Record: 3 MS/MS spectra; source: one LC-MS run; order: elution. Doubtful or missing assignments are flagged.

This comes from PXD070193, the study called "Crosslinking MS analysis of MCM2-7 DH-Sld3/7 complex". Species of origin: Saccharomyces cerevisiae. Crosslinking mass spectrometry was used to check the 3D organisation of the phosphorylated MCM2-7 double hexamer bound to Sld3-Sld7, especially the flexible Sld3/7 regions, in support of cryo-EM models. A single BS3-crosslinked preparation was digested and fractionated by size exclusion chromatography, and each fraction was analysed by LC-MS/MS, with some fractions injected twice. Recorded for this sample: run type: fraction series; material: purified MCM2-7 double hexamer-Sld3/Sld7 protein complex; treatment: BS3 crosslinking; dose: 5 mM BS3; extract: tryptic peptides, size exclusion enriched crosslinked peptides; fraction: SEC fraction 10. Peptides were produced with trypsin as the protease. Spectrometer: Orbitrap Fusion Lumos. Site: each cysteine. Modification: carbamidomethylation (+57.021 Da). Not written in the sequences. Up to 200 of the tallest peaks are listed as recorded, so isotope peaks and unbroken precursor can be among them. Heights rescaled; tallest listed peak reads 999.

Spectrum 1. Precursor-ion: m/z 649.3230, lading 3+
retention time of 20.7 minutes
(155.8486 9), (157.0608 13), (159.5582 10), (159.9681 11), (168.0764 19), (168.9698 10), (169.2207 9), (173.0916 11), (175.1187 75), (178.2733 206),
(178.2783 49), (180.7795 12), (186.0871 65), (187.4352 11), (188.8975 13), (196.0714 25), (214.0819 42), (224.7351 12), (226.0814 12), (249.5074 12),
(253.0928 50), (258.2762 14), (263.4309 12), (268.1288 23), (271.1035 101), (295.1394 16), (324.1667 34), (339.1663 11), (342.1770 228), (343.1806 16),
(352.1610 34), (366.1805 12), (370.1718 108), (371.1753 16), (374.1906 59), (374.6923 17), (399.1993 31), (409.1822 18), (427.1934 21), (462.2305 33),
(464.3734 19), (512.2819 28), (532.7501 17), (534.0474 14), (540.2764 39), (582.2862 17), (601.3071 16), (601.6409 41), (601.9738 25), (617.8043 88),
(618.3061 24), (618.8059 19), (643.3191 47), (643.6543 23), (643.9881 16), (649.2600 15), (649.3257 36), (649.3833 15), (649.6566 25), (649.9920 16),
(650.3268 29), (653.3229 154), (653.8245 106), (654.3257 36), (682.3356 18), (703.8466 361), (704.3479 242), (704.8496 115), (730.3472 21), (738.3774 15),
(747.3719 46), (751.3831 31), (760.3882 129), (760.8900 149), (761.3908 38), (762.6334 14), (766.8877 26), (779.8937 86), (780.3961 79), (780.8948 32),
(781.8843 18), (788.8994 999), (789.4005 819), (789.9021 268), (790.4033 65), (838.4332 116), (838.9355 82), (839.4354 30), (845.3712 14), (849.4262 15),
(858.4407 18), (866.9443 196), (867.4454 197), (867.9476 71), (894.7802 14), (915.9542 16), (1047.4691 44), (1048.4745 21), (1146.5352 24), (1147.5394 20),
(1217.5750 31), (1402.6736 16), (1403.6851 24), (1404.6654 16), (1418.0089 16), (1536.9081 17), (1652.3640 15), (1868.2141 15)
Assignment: GS(-h2o)SGVGLTAAVTTDRETGER
Estimated confidence: 45%
Alternatives: GSS(-h2o)GVGLTAAVTTDRETGER 45%
The fragments leave the site open.
Annotated peaks for the leading candidate: 157.0608 [internal-S(-h2o)S], 173.0916 [internal-TA], 175.1187 [y1], 186.0871 [a3], 196.0714 [b3-H2O], 214.0819 [b3], 253.0928 [b4-H2O], 271.1035 [b4], 342.1770 [a5], 343.1806 [a5 isotope], 352.1610 [b5-H2O], 370.1718 [b5], 371.1753 [b5 isotope], 374.1906 [y6++], 374.6923 [y6++ isotope], 399.1993 [a6], 409.1822 [b6-H2O], 427.1934 [b6], 462.2305 [y4], 512.2819 [a7], 532.7501 [y9++], 540.2764 [b7], 582.2862 [y10++], 617.8043 [y11++], 618.3061 [y11++ isotope], 618.8059 [y11++ 2nd isotope], 643.3191 [precursor-H2O+++], 643.6543 [precursor-H2O+++ isotope], 643.9881 [precursor-H2O+++ 2nd isotope], 649.3257 [precursor+++], 649.6566 [precursor+++ isotope], 649.9920 [precursor+++ 2nd isotope], 650.3268 [precursor+++ 3rd isotope], 653.3229 [y12++], 653.8245 [y12++ isotope], 654.3257 [y12++ 2nd isotope], 703.8466 [y13++], 704.3479 [y13++ isotope], 704.8496 [y13++ 2nd isotope], 730.3472 [y6-NH3], 747.3719 [y6], 751.3831 [y14-H2O++], 760.3882 [y14++], 760.8900 [y14++ isotope], 761.3908 [y14++ 2nd isotope], 779.8937 [y15-H2O++], 780.3961 [y15-H2O++ isotope], 780.8948 [y15-H2O++ 2nd isotope], 788.8994 [y15++], 789.4005 [y15++ isotope], 789.9021 [y15++ 2nd isotope], 790.4033 [y15++ 3rd isotope], 838.4332 [y16++], 838.9355 [y16++ isotope], 839.4354 [y16++ 2nd isotope], 845.3712 [y7-NH3], 866.9443 [y17++], 867.4454 [y17++ isotope], 867.9476 [y17++ 2nd isotope], 1047.4691 [y9-NH3], 1048.4745 [y9-NH3 isotope], 1146.5352 [y10-NH3], 1147.5394 [y10-NH3 isotope], 1217.5750 [y11-NH3]

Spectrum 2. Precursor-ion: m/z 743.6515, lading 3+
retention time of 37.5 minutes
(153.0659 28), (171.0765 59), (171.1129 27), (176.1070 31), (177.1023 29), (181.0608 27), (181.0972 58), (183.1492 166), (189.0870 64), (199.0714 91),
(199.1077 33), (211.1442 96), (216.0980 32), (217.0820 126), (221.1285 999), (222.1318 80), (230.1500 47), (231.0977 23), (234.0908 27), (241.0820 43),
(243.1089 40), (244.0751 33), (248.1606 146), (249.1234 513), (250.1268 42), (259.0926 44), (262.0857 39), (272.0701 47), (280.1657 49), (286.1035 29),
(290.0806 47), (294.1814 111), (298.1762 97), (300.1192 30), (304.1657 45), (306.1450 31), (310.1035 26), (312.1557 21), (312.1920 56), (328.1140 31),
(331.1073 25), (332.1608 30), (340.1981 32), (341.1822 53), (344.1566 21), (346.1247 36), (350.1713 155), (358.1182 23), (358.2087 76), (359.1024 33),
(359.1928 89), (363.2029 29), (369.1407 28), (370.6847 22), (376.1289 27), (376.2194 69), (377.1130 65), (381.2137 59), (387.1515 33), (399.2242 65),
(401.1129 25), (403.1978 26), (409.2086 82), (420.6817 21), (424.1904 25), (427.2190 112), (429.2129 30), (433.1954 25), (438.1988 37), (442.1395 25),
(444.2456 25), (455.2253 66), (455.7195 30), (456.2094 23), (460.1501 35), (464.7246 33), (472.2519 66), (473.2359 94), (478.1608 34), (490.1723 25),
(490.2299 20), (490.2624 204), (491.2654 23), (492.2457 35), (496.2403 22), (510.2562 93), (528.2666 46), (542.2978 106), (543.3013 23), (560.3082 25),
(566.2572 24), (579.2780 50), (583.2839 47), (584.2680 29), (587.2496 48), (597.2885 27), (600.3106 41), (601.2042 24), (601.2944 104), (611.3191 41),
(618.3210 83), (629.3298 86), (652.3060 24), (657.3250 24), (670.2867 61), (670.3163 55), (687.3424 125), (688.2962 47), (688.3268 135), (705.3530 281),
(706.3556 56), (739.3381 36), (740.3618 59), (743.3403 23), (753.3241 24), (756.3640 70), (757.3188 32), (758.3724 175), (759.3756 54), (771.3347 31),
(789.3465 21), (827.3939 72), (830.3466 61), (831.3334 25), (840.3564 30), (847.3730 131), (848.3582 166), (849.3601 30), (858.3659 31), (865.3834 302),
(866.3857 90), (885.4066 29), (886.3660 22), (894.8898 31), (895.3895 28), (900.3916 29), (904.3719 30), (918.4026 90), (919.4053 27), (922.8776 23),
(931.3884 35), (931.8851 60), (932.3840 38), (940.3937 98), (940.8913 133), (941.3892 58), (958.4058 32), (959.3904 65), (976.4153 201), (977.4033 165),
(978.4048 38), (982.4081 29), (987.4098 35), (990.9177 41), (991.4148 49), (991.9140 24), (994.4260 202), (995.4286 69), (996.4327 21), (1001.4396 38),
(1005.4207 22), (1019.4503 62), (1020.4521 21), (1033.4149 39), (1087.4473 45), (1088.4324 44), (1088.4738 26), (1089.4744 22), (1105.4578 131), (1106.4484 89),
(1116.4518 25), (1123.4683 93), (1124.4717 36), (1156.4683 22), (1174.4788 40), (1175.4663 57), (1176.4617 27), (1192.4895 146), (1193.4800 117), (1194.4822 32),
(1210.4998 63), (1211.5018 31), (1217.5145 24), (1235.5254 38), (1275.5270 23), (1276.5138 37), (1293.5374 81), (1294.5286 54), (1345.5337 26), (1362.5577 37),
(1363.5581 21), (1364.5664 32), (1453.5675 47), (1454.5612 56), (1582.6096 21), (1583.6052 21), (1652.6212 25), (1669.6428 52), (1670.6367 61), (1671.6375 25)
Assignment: TFTPLS(-h2o)ECTSEECSQNQTK
Estimated confidence: 60%
Alternatives: TFTPLSECTSE(-h2o)ECSQNQTK 10%; TFTPLSECT(-h2o)SEECSQNQTK 5%; TFTPLSE(-h2o)CTSEECSQNQTK 5%
The fragments leave the site open.
Annotated peaks for the leading candidate: 171.0765 [internal-S(-h2o)E-CO], 171.1129 [internal-TP-CO], 181.0608 [internal-S(-h2o)E-H2O], 181.0972 [internal-TP-H2O], 183.1492 [internal-PL-CO], 189.0870 [internal-TS], 199.0714 [internal-S(-h2o)E], 199.1077 [internal-TP], 211.1442 [internal-PL], 216.0980 [internal-SQ], 217.0820 [internal-SE], 221.1285 [a2], 222.1318 [a2 isotope], 230.1500 [y2-H2O], 231.0977 [internal-EE-CO], 234.0908 [internal-CT-CO], 241.0820 [internal-EE-H2O], 243.1089 [internal-QN], 244.0751 [internal-CT-H2O], 248.1606 [y2], 249.1234 [b2], 250.1268 [b2 isotope], 259.0926 [internal-EE], 262.0857 [internal-CT], 272.0701 [internal-EC-H2O], 280.1657 [internal-PLS(-h2o)], 290.0806 [internal-EC], 294.1814 [internal-TPL-H2O], 312.1557 [internal-LS(-h2o)E], 312.1920 [internal-TPL], 328.1140 [internal-SEE-H2O], 332.1608 [b3-H2O], 344.1566 [internal-NQT], 346.1247 [internal-SEE], 350.1713 [b3], 358.1182 [internal-CSQ-H2O], 358.2087 [y3-H2O], 359.1024 [internal-S(-h2o)EC], 359.1928 [y3-NH3], 376.1289 [internal-CSQ], 376.2194 [y3], 377.1130 [internal-ECS], 381.2137 [internal-TPLS(-h2o)], 409.2086 [internal-PLS(-h2o)E], 424.1904 [y7-H2O++], 429.2129 [b4-H2O], 433.1954 [y7++], 460.1501 [internal-S(-h2o)ECT], 472.2519 [y4-H2O], 473.2359 [y4-NH3], 478.1608 [internal-ECTS], 490.1723 [internal-CSQN], 490.2624 [y4], 491.2654 [y4 isotope], 542.2978 [b5-H2O], 543.3013 [b5-H2O isotope], 560.3082 [b5], 600.3106 [y5-H2O], 601.2944 [y5-NH3], 611.3191 [b6-H2O], 618.3210 [y5], 629.3298 [b6], 670.2867 [internal-PLS(-h2o)ECT], 687.3424 [y6-H2O], 688.3268 [y6-NH3], 705.3530 [y6], 706.3556 [y6 isotope], 740.3618 [b7-H2O], 758.3724 [b7], 759.3756 [b7 isotope], 847.3730 [y7-H2O], 848.3582 [y7-NH3], 849.3601 [y7-NH3 isotope], 865.3834 [y7], 866.3857 [y7 isotope], 900.3916 [b8-H2O], 918.4026 [b8], 919.4053 [b8 isotope], 931.3884 [y16-H2O++], 931.8851 [y16-NH3++], 932.3840 [y16-NH3++ isotope], 940.3937 [y16++], 940.8913 [y16++ isotope], 941.3892 [y16++ 2nd isotope], 976.4153 [y8-H2O], 977.4033 [y8-NH3], 978.4048 [y8-NH3 isotope], 982.4081 [y17-NH3++], 990.9177 [y17++], 991.4148 [y17++ isotope], 991.9140 [y17++ 2nd isotope], 994.4260 [y8], 995.4286 [y8 isotope], 996.4327 [y8 2nd isotope], 1001.4396 [b9-H2O], 1019.4503 [b9], 1020.4521 [b9 isotope], 1088.4738 [b10-H2O], 1089.4744 [b10-H2O isotope], 1105.4578 [y9-H2O], 1123.4683 [y9], 1124.4717 [y9 isotope], 1192.4895 [y10-H2O], 1210.4998 [y10], 1211.5018 [y10 isotope], 1217.5145 [b11-H2O], 1235.5254 [b11], 1293.5374 [y11-H2O], 1364.5664 [b12], 1453.5675 [y12-H2O], 1454.5612 [y12-NH3], 1582.6096 [y13-H2O], 1583.6052 [y13-H2O isotope], 1652.6212 [y14-NH3], 1669.6428 [y14], 1670.6367 [y14 isotope], 1671.6375 [y14 2nd isotope]

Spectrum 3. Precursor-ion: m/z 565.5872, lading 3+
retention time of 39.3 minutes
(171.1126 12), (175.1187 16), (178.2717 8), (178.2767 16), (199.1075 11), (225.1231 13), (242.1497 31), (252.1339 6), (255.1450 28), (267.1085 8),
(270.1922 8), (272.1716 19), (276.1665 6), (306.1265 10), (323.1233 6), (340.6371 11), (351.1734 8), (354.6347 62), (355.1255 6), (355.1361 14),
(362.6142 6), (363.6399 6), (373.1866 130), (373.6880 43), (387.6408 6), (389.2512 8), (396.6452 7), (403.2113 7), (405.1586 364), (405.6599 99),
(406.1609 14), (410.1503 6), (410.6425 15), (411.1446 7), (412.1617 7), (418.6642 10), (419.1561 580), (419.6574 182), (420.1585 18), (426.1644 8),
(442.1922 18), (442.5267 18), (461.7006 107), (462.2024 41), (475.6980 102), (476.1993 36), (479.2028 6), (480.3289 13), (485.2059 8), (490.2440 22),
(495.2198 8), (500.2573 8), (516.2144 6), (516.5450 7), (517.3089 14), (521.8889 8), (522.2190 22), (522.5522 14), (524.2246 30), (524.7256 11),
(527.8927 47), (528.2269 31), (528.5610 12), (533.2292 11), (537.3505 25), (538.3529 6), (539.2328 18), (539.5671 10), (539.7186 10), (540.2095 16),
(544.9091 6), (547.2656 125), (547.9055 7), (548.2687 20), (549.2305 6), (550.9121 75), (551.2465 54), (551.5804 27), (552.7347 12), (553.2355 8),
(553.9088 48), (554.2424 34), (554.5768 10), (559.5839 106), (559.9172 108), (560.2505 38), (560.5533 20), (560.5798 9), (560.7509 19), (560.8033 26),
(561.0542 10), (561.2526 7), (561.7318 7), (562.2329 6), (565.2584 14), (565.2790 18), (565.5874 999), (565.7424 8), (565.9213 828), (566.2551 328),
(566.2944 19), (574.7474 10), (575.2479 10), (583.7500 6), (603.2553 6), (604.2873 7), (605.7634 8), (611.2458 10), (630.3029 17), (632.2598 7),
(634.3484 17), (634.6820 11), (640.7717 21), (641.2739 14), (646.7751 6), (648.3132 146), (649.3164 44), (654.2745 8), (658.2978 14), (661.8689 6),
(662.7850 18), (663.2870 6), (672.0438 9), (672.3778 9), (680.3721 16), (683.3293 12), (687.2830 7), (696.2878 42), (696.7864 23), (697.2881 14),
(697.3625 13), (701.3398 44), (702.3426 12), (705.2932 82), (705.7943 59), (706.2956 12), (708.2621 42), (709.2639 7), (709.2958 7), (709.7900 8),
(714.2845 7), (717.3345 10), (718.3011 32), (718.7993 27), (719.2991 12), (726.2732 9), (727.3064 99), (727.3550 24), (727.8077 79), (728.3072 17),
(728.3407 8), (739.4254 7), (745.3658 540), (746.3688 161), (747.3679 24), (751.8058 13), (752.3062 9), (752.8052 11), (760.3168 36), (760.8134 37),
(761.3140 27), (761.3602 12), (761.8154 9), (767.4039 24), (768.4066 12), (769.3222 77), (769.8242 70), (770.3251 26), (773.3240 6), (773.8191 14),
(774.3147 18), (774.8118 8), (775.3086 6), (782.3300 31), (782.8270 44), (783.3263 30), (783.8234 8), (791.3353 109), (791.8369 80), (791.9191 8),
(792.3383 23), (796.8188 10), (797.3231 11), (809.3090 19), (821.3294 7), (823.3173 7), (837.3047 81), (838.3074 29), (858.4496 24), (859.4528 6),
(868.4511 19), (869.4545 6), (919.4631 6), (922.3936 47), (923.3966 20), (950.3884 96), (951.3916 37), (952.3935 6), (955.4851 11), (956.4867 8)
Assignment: IQENANEIPTGSMPR with a calcium ion in place of two protons (+37.947 Da) (unlocalised)
Estimated confidence: 90%
Annotated peaks: 171.1126 [internal-PT-CO], 175.1187 [y1], 199.1075 [internal-PT], 225.1231 [b2-NH3], 242.1497 [b2], 255.1450 [y2-NH3], 272.1716 [y2], 373.1866 [y7++], 373.6880 [y7++ isotope], 403.2113 [y3], 442.1922 [y12+++], 442.5267 [y12+++ isotope], 485.2059 [y13+++], 490.2440 [y4], 527.8927 [y14+++], 528.2269 [y14+++ isotope], 528.5610 [y14+++ 2nd isotope], 547.2656 [y5], 548.2687 [y5 isotope], 559.5839 [precursor-H2O+++], 559.9172 [precursor-H2O+++ isotope], 560.2505 [precursor-H2O+++ 2nd isotope], 560.5798 [precursor-H2O+++ 3rd isotope], 561.7318 [y10-NH3++], 562.2329 [y10-NH3++ isotope], 565.5874 [precursor+++], 565.9213 [precursor+++ isotope], 566.2551 [precursor+++ 2nd isotope], 605.7634 [y11++], 630.3029 [y6-H2O], 648.3132 [y6], 649.3164 [y6 isotope], 654.2745 [y12-NH3++], 662.7850 [y12++], 663.2870 [y12++ isotope], 718.3011 [y13-H2O++], 718.7993 [y13-H2O++ isotope], 719.2991 [y13-H2O++ 2nd isotope], 727.3064 [y13++], 727.3550 [y7-H2O], 727.8077 [y13++ isotope], 728.3072 [y13++ 2nd isotope], 728.3407 [y7-NH3], 745.3658 [y7], 746.3688 [y7 isotope], 747.3679 [y7 2nd isotope], 782.3300 [y14-H2O++], 782.8270 [y14-NH3++], 783.3263 [y14-NH3++ isotope], 783.8234 [y14-NH3++ 2nd isotope], 791.3353 [y14++], 791.8369 [y14++ isotope], 792.3383 [y14++ 2nd isotope], 809.3090 [a7], 837.3047 [b7], 838.3074 [b7 isotope], 858.4496 [y8], 859.4528 [y8 isotope], 922.3936 [a8], 923.3966 [a8 isotope], 950.3884 [b8], 951.3916 [b8 isotope], 952.3935 [b8 2nd isotope]